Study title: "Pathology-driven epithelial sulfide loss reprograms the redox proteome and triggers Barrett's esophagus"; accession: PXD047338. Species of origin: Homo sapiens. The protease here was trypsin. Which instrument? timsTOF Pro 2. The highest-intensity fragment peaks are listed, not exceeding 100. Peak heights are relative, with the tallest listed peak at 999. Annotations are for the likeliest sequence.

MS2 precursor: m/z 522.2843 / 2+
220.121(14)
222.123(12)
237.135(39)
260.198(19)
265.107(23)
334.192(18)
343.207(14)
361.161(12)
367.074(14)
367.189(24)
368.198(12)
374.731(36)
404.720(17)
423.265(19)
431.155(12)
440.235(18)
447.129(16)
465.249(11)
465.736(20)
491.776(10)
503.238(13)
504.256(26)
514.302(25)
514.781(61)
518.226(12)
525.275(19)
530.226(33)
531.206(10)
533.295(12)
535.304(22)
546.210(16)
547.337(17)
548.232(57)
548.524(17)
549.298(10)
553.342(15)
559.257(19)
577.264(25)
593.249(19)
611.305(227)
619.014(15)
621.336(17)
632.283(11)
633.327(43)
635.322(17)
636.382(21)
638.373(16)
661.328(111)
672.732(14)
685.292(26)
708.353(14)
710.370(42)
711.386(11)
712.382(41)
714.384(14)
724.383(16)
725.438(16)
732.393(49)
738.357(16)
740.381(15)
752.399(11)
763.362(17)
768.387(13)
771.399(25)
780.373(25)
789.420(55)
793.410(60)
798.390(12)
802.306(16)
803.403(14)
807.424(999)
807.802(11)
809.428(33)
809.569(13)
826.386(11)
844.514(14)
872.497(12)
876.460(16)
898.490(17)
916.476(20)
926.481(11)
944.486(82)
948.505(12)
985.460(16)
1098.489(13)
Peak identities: 807.424 y7, 611.305 y5, 944.486 y8, 789.420 y7-H2O, 710.370 y6, 237.135 b2, 260.198 y2, 334.192 b3, 621.336 b6, 926.481 y8-H2O
Candidate sequences:
- VHPVSTM(diox)IK, probability 0.90
Chemical formula: C45H78N12O14S
Calculated monoisotopic mass: 1042.5481 Da
Precursor error: +5.7 ppm
Matched intensity: 49%
Cleavages seen: 6 of 8
Source protein: L-lactate dehydrogenase A chain (LDHA, P00338)
Neutral mass: 1042.554 Da
Order not shown by the fragments: S5-T6, I8-K9